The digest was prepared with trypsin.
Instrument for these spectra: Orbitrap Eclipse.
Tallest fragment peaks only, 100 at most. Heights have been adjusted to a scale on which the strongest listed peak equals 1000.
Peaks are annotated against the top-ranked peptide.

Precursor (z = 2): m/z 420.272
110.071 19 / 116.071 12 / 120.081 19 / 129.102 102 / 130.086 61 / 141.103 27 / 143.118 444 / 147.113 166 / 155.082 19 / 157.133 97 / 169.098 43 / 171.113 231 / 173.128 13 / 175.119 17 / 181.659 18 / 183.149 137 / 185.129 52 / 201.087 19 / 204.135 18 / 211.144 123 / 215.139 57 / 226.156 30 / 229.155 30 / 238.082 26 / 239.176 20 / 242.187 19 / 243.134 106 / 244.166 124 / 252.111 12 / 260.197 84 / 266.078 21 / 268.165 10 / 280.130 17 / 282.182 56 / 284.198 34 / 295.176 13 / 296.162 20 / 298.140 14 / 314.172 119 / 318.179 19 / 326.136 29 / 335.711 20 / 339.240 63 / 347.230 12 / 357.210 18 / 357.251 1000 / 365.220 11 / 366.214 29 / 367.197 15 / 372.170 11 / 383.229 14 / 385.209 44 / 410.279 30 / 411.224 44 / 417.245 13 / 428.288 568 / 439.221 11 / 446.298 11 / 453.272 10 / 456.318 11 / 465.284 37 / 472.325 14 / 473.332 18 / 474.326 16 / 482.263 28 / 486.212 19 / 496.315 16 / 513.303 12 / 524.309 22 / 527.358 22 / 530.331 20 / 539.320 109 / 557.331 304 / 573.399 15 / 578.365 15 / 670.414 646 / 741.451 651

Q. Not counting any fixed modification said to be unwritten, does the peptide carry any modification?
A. No, none to report.

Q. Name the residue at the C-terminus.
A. Lysine (K)

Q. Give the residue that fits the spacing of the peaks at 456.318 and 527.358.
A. The interval measures 71.040 and matches alanine (A), residue mass 71.037.

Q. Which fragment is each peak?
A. 357.251 is y3; 147.113 is y1; 244.166 is y2; 129.102 is y1-H2O; 339.240 is y3-H2O; 130.086 is y1-NH3; 465.284 is b5-H2O; 226.156 is y2-H2O; 366.214 is b4-H2O; 527.358 is y5; 296.162 is b3-NH3; 578.365 is b6-H2O; 367.197 is b4-NH3; 295.176 is b3-H2O; 456.318 is y4

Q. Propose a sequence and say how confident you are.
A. QALAVLPK
Match probability: 99%
Next best: nothing close
Apparently also in the isolation window: VALEAPLK (2+, m/z 420.76): 171.113 is b2; 260.197 is y2; 284.198 is b3; 428.288 is y4; 557.331 is y5; 670.414 is y6; 741.451 is y7